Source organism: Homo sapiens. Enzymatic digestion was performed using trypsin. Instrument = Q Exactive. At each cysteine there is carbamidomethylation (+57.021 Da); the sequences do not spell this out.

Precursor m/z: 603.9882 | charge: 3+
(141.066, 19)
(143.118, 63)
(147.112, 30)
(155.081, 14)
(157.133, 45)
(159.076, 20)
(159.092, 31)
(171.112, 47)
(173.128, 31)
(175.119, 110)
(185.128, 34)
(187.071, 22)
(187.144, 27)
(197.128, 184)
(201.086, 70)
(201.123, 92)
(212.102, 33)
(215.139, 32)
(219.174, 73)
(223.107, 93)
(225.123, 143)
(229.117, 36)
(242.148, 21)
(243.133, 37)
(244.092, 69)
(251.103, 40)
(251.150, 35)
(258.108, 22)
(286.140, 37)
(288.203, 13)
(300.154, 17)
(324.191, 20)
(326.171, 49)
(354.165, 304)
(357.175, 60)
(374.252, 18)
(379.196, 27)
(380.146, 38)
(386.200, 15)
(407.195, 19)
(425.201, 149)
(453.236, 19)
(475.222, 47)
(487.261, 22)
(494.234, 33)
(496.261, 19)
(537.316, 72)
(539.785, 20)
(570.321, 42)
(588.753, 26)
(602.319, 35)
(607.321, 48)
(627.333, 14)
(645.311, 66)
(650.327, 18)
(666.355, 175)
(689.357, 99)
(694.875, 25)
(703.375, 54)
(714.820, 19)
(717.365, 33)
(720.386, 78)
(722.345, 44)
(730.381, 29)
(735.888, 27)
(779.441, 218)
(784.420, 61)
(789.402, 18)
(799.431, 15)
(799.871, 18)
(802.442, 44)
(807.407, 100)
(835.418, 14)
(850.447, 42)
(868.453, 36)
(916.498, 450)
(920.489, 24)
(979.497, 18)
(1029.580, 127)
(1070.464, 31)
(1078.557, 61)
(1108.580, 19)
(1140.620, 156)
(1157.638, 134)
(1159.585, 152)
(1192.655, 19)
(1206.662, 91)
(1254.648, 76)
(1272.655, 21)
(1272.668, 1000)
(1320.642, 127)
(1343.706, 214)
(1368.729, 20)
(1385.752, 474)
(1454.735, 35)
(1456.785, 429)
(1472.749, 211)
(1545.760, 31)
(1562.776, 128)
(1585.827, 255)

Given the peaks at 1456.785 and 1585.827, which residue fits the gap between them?
The gap comes to 129.042. The residue that fits is glutamate (E), residue mass 129.043.

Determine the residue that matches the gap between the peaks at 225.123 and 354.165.
For a gap of 129.042, the match is glutamate (E), with residue mass 129.043.

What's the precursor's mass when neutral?
Mass (neutral) 1808.943 Da, computed as (m/z − 1.00728) × 3.

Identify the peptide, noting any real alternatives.
1. [Gln->pyro-Glu]-QLEAIDQLHLEYAKR, probability 99%

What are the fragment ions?
  157.133 int AI-CO
  175.119 y1
  185.128 int AI
  197.128 a2
  201.086 int EA
  201.123 int ID-CO
  215.139 int LE-CO
  225.123 b2
  229.117 int ID
  242.148 int QL
  243.133 int LE
  244.092 int DQ
  251.150 int LH
  300.154 int AID
  326.171 a3
  354.165 b3
  357.175 int IDQ
  374.252 y3
  407.195 b4-H2O
  425.201 b4
  494.234 int DQLH
  537.316 y4
  570.321 y9-H2O++
  666.355 y5
  720.386 y12-NH3++
  779.441 y6
  784.420 y13-H2O++
  916.498 y7
  1029.580 y8
  1140.620 y9-NH3
  1157.638 y9
  1254.648 y10-H2O
  1272.668 y10
  1368.729 y11-NH3
  1385.752 y11
  1456.785 y12
  1585.827 y13

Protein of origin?
Alpha-actinin-4 (ACTN4, O43707), residues 522 to 536.

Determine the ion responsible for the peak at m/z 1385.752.
The peak at m/z 1385.752 is assigned to y11, which represents the last 11 residues (IDQLHLEYAKR), charge 1+.

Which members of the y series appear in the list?
y1, y3, y4, y5, y6, y7, y8, y9, y10, y11, y12 and y13.